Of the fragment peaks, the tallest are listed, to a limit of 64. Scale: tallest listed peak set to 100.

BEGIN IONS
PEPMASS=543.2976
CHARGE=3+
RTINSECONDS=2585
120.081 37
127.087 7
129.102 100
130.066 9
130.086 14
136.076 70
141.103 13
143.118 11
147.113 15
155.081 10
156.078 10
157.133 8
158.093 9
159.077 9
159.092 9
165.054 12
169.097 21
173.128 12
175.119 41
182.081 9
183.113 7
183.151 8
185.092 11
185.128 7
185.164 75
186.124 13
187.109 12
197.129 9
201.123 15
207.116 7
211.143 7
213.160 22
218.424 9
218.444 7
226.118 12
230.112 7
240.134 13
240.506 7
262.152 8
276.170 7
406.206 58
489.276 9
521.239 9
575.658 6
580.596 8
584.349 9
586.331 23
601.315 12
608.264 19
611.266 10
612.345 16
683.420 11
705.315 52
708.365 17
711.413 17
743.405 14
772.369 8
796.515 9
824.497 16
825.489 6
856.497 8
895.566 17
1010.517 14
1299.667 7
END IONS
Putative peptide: VIVDRLQVPSDGSSR (confidence 0.99)
PTMs: none | Chemical formula: C68H118N22O24 | Observed mass: 1626.871 Da
Matched peaks:
175.119 y1
262.152 y2
406.206 y4
521.239 y5
608.264 y6
705.315 y7
601.315 y11²⁺
708.365 y13²⁺
213.160 b2
824.497 b7
158.093 y1-NH3
185.164 a2

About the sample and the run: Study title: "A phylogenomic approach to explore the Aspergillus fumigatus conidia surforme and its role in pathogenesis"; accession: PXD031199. The sample: material: conidial surface peptides (trypsin shaving); medium: potato dextrose agar. Enzymatic digestion was performed using trypsin. The data come from Q Exactive HF.